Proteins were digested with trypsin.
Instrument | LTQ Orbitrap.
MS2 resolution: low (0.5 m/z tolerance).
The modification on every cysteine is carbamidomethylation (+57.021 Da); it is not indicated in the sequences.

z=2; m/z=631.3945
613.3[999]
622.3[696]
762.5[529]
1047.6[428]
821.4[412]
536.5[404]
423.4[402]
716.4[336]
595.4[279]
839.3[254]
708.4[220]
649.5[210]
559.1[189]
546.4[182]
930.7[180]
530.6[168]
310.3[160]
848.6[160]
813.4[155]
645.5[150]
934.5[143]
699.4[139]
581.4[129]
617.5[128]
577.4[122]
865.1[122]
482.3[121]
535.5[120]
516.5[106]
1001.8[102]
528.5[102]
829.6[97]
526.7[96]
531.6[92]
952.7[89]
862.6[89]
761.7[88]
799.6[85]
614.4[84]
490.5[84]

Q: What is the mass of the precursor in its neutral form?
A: Result 1260.774 Da; calc: (m/z − 1.00728) × 2.

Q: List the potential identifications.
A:
* TIDGILLLIER[Label:13C(6)] | 99%

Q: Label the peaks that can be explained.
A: y2 at 310.3 | y3 at 423.4 | b5-H2O at 482.3 | y4 at 536.5 | b6-H2O at 595.4 | b6 at 613.3 | b6 13C at 614.4 | precursor-H2O^2 at 622.3 | y5 at 649.5 | b7-H2O at 708.4 | y6 at 762.5 | b9 at 952.7 | y9 at 1047.6